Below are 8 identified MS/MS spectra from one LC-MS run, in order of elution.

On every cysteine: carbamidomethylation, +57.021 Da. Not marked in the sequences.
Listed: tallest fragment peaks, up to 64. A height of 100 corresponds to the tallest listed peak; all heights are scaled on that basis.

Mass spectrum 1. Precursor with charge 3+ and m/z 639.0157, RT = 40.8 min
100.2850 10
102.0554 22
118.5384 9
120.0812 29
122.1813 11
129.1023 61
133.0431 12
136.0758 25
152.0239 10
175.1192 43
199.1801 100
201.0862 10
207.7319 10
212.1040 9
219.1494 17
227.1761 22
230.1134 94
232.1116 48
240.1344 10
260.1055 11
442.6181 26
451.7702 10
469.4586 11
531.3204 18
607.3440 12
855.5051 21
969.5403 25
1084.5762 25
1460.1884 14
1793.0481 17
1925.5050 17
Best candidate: LIAEFEKDNPNIKVER
ID confidence: highly likely
Close rivals: none in contention
Elemental formula: C85H139N23O27 | Matched intensity: 40% | Source protein: ABC transporter substrate-binding protein (HMPREF9195_00521, A0AA87NSU5)
Fragment ions:
100.2850 10 ?
102.0554 22 immonium E
118.5384 9 ?
120.0812 29 immonium F
122.1813 11 ?
129.1023 61 ?
133.0431 12 ?
136.0758 25 ?
152.0239 10 ?
175.1192 43 y(1)
199.1801 100 a(2)
201.0862 10 ?
207.7319 10 ?
212.1040 9 ?
219.1494 17 ?
227.1761 22 b(2)
230.1134 94 ?
232.1116 48 ?
240.1344 10 ?
260.1055 11 ?
442.6181 26 ?
451.7702 10 ?
469.4586 11 ?
531.3204 18 y(4)
607.3440 12 ?
855.5051 21 y(7)
969.5403 25 y(8)
1084.5762 25 y(9)
1460.1884 14 ?
1793.0481 17 ?
1925.5050 17 ?

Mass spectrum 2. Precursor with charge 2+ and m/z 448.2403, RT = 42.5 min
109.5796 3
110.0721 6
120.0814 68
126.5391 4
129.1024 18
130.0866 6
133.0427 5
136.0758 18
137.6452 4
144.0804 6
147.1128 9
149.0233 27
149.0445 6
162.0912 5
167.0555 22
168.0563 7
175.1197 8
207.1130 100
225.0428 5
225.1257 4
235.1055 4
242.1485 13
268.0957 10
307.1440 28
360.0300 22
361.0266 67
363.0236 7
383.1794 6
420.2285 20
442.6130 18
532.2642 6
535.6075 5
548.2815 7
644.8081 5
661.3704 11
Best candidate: SFIQLCK
ID confidence: almost certain
Close rivals: none in contention
Elemental formula: C40H66N10O11S | Matched intensity: 52%
Fragment ions:
109.5796 3 ?
110.0721 6 ?
120.0814 68 immonium F
126.5391 4 ?
129.1024 18 y(1)-H2O
130.0866 6 y(1)-NH3
133.0427 5 immonium C(cam)
136.0758 18 ?
137.6452 4 ?
144.0804 6 ?
147.1128 9 y(1)
149.0233 27 ?
149.0445 6 ?
162.0912 5 ?
167.0555 22 ?
168.0563 7 ?
175.1197 8 ?
207.1130 100 a(2)
225.0428 5 ?
225.1257 4 ?
235.1055 4 b(2)
242.1485 13 internal IQ
268.0957 10 ?
307.1440 28 y(2)
360.0300 22 ?
361.0266 67 ?
363.0236 7 ?
383.1794 6 ?
420.2285 20 y(3)
442.6130 18 ?
532.2642 6 ?
535.6075 5 ?
548.2815 7 y(4)
644.8081 5 ?
661.3704 11 y(5)

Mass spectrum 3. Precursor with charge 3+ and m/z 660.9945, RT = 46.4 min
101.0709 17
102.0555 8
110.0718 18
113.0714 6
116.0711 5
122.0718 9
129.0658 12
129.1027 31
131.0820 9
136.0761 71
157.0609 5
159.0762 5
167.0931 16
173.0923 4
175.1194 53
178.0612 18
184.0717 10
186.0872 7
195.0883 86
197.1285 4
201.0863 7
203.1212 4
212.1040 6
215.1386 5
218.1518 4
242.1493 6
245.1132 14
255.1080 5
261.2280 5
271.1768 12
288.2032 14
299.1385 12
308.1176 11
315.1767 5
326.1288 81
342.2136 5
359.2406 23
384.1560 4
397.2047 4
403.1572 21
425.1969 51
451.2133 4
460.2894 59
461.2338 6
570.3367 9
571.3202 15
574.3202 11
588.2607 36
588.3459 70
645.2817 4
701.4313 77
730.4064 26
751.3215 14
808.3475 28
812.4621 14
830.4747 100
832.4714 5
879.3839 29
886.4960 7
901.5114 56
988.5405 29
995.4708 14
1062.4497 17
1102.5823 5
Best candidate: GHMVYYGANSAELQTAIR
ID confidence: almost certain
Close rivals: none in contention
Elemental formula: C86H133N25O27S | Matched intensity: 82% | Source protein: ABC transporter substrate-binding protein (HMPREF9195_00521, A0AA87NSU5)
Fragment ions:
101.0709 17 immonium Q
102.0555 8 immonium E
110.0718 18 immonium H
113.0714 6 ?
116.0711 5 ?
122.0718 9 ?
129.0658 12 internal GA
129.1027 31 ?
131.0820 9 internal SA-CO
136.0761 71 immonium Y
157.0609 5 ?
159.0762 5 internal SA
167.0931 16 a(2)
173.0923 4 internal TA
175.1194 53 y(1)
178.0612 18 ?
184.0717 10 ?
186.0872 7 internal AN
195.0883 86 b(2)
197.1285 4 ?
201.0863 7 internal AE
203.1212 4 ?
212.1040 6 ?
215.1386 5 ?
218.1518 4 ?
242.1493 6 internal LQ
245.1132 14 ?
255.1080 5 ?
261.2280 5 ?
271.1768 12 y(2)-NH3
288.2032 14 y(2)
299.1385 12 ?
308.1176 11 b(3)-H2O
315.1767 5 ?
326.1288 81 b(3)
342.2136 5 y(3)-NH3
359.2406 23 y(3)
384.1560 4 internal YYG
397.2047 4 a(4)
403.1572 21 ?
425.1969 51 b(4)
451.2133 4 ?
460.2894 59 y(4)
461.2338 6 ?
570.3367 9 y(5)-H2O
571.3202 15 y(5)-NH3
574.3202 11 ?
588.2607 36 b(5)
588.3459 70 y(5)
645.2817 4 ?
701.4313 77 y(6)
730.4064 26 ?
751.3215 14 b(6)
808.3475 28 b(7)
812.4621 14 y(7)-H2O
830.4747 100 y(7)
832.4714 5 ?
879.3839 29 b(8)
886.4960 7 ?
901.5114 56 y(8)
988.5405 29 y(9)
995.4708 14 ?
1062.4497 17 b(10)-H2O
1102.5823 5 y(10)
Further peaks fit a co-eluting peptide: GVTCIHAAAGGVGVGVINEAK, 3+, precursor 660.68. Ions: y(2) 218.1518, y(4) 461.2338, y(5) 574.3202, y(7) 730.4064, y(9) 886.4960, b(11) 995.4708

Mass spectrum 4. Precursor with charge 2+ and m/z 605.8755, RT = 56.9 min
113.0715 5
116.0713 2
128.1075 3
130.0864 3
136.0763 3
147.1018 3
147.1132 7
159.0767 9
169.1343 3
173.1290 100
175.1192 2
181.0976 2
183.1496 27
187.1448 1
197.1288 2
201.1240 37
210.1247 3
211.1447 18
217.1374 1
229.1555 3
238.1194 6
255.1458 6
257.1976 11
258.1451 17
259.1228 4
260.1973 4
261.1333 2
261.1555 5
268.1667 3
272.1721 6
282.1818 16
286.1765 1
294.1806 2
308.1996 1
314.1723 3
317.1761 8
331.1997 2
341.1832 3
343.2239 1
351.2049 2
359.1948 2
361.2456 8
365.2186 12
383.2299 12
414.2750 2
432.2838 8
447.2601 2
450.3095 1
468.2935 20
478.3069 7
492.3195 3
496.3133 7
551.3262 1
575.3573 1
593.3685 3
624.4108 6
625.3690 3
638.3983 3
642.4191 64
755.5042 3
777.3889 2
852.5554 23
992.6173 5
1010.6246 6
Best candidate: SLGTPIPLATLK
ID confidence: almost certain
Close rivals: none in contention
Elemental formula: C56H99N13O16 | Matched intensity: 74% | Source protein: Uncharacterized protein (HMPREF9195_00888, A0AA87NR89)
Fragment ions:
113.0715 5 ?
116.0713 2 ?
128.1075 3 ?
130.0864 3 y(1)-NH3
136.0763 3 ?
147.1018 3 ?
147.1132 7 y(1)
159.0767 9 internal GT
169.1343 3 ?
173.1290 100 a(2)
175.1192 2 ?
181.0976 2 ?
183.1496 27 internal PI-CO
187.1448 1 ?
197.1288 2 ?
201.1240 37 b(2)
210.1247 3 ?
211.1447 18 internal PI
217.1374 1 ?
229.1555 3 ?
238.1194 6 ?
255.1458 6 ?
257.1976 11 ?
258.1451 17 b(3)
259.1228 4 ?
260.1973 4 y(2)
261.1333 2 ?
261.1555 5 ?
268.1667 3 internal LAT-H2O
272.1721 6 ?
282.1818 16 internal PLA
286.1765 1 internal LAT
294.1806 2 ?
308.1996 1 internal PIP
314.1723 3 ?
317.1761 8 ?
331.1997 2 a(4)
341.1832 3 b(4)-H2O
343.2239 1 ?
351.2049 2 ?
359.1948 2 b(4)
361.2456 8 y(3)
365.2186 12 ?
383.2299 12 internal PLAT
414.2750 2 y(4)-H2O
432.2838 8 y(4)
447.2601 2 ?
450.3095 1 ?
468.2935 20 ?
478.3069 7 ?
492.3195 3 internal PIPLA
496.3133 7 internal PLATL
551.3262 1 ?
575.3573 1 ?
593.3685 3 internal PIPLAT
624.4108 6 y(6)-H2O
625.3690 3 ?
638.3983 3 ?
642.4191 64 y(6)
755.5042 3 y(7)
777.3889 2 ?
852.5554 23 y(8)
992.6173 5 y(10)-H2O
1010.6246 6 y(10)

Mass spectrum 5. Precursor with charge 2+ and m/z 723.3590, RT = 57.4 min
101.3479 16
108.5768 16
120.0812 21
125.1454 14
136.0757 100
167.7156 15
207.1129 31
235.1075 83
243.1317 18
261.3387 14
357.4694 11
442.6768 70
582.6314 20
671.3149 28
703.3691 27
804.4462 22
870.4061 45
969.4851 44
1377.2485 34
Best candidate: YALEVAQGYFER
ID confidence: highly likely
Close rivals: none in contention
Elemental formula: C67H96N16O20 | Matched intensity: 59% | Source protein: DUF192 domain-containing protein (HMPREF9195_01481, A0AA87TES9)
Fragment ions:
101.3479 16 ?
108.5768 16 ?
120.0812 21 immonium F
125.1454 14 ?
136.0757 100 immonium Y
167.7156 15 ?
207.1129 31 a(2)
235.1075 83 b(2)
243.1317 18 internal LE
261.3387 14 ?
357.4694 11 ?
442.6768 70 ?
582.6314 20 ?
671.3149 28 y(5)
703.3691 27 ?
804.4462 22 ?
870.4061 45 y(7)
969.4851 44 y(8)
1377.2485 34 ?

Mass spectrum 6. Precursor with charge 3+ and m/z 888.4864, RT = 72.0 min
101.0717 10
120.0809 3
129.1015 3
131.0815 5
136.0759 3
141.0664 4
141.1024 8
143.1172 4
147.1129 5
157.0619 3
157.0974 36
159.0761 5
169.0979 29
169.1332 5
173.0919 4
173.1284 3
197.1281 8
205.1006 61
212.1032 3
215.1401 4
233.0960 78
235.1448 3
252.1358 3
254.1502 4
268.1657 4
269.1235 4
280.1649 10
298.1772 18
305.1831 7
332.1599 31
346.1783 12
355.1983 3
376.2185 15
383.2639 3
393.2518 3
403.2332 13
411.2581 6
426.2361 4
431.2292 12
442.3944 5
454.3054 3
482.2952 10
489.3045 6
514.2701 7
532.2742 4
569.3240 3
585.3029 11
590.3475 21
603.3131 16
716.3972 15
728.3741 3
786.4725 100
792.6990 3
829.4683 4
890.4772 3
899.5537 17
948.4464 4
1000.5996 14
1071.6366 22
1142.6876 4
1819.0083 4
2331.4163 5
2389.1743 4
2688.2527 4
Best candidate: TMLPAYVTALGTQSSAATIPVTLASAK
ID confidence: almost certain
Close rivals: none in contention
Elemental formula: C118H199N29O38S | Matched intensity: 77% | Source protein: Uncharacterized protein (HMPREF9195_00292, A0AA87NN61)
Fragment ions:
101.0717 10 immonium Q
120.0809 3 ?
129.1015 3 y(1)-H2O
131.0815 5 internal GT-CO
136.0759 3 immonium Y
141.0664 4 internal GT-H2O
141.1024 8 internal PA-CO
143.1172 4 ?
147.1129 5 y(1)
157.0619 3 ?
157.0974 36 ?
159.0761 5 internal GT
169.0979 29 internal PA
169.1332 5 internal PV-CO
173.0919 4 internal TA
173.1284 3 ?
197.1281 8 internal PV
205.1006 61 a(2)
212.1032 3 ?
215.1401 4 internal TI
233.0960 78 b(2)
235.1448 3 ?
252.1358 3 ?
254.1502 4 ?
268.1657 4 ?
269.1235 4 ?
280.1649 10 internal PVT-H2O
298.1772 18 internal PVT
305.1831 7 y(3)
332.1599 31 internal PAY
346.1783 12 b(3)
355.1983 3 ?
376.2185 15 y(4)
383.2639 3 ?
393.2518 3 ?
403.2332 13 ?
411.2581 6 internal TIPV
426.2361 4 ?
431.2292 12 internal PAYV
442.3944 5 ?
454.3054 3 ?
482.2952 10 internal PVTLA
489.3045 6 y(5)
514.2701 7 b(5)
532.2742 4 internal PAYVT
569.3240 3 ?
585.3029 11 ?
590.3475 21 y(6)
603.3131 16 internal PAYVTA
716.3972 15 ?
728.3741 3 ?
786.4725 100 y(8)
792.6990 3 ?
829.4683 4 ?
890.4772 3 ?
899.5537 17 y(9)
948.4464 4 ?
1000.5996 14 y(10)
1071.6366 22 y(11)
1142.6876 4 y(12)
1819.0083 4 ?
2331.4163 5 ?
2389.1743 4 ?
2688.2527 4 ?

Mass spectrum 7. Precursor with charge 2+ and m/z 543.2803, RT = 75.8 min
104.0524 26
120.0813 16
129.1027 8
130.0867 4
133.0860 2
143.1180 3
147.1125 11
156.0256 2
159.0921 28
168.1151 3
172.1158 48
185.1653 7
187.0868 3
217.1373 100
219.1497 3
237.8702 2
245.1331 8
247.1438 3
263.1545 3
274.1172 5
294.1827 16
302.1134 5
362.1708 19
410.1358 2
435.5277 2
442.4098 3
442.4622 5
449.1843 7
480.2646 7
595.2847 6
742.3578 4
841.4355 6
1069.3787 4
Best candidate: MIVFDWFK
ID confidence: almost certain
Close rivals: none in contention
Elemental formula: C55H76N10O11S | Matched intensity: 75% | Source protein: CstA N-terminal domain-containing protein (HMPREF9195_01249, A0AA87NMK2)
Fragment ions:
104.0524 26 immonium M
120.0813 16 immonium F
129.1027 8 y(1)-H2O
130.0867 4 y(1)-NH3
133.0860 2 ?
143.1180 3 ?
147.1125 11 y(1)
156.0256 2 ?
159.0921 28 immonium W
168.1151 3 ?
172.1158 48 ?
185.1653 7 ?
187.0868 3 ?
217.1373 100 a(2)
219.1497 3 internal VF-CO
237.8702 2 ?
245.1331 8 b(2)
247.1438 3 internal VF
263.1545 3 ?
274.1172 5 ?
294.1827 16 y(2)
302.1134 5 internal DW
362.1708 19 internal VFD
410.1358 2 ?
435.5277 2 ?
442.4098 3 ?
442.4622 5 ?
449.1843 7 internal FDW
480.2646 7 y(3)
595.2847 6 y(4)
742.3578 4 y(5)
841.4355 6 y(6)
1069.3787 4 ?

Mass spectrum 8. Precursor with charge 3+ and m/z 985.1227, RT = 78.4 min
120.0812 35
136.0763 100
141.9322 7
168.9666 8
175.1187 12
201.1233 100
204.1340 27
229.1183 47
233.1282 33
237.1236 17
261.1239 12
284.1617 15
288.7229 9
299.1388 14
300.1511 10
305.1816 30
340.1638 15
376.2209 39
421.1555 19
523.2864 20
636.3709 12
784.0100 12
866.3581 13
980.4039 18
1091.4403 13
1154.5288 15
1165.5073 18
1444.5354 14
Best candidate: DIAPYCPQNFESLTYADSNMLFATGK
ID confidence: highly likely
Close rivals: none in contention
Elemental formula: C131H193N31O43S2 | Matched intensity: 71% | Source protein: Probable sugar-binding periplasmic protein (HMPREF9195_01802, A0AA87TFX1)
Fragment ions:
120.0812 35 immonium F
136.0763 100 immonium Y
141.9322 7 ?
168.9666 8 ?
175.1187 12 ?
201.1233 100 a(2)
204.1340 27 y(2)
229.1183 47 b(2)
233.1282 33 internal PY-CO
237.1236 17 ?
261.1239 12 internal PY
284.1617 15 ?
288.7229 9 ?
299.1388 14 ?
300.1511 10 ?
305.1816 30 y(3)
340.1638 15 internal PQN
376.2209 39 y(4)
421.1555 19 internal PYC
523.2864 20 y(5)
636.3709 12 y(6)
784.0100 12 ?
866.3581 13 ?
980.4039 18 ?
1091.4403 13 ?
1154.5288 15 ?
1165.5073 18 ?
1444.5354 14 ?

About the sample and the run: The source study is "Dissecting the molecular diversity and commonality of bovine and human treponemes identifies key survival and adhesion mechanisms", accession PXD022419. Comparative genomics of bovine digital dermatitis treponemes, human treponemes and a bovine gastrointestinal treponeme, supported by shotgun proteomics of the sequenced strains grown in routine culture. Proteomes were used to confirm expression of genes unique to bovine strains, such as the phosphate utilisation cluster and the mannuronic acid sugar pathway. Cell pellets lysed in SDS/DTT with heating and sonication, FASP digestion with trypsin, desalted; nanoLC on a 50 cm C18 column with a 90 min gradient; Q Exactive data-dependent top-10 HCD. The sample: material: cell pellet. The proteins were cleaved with trypsin. Which instrument? Q Exactive.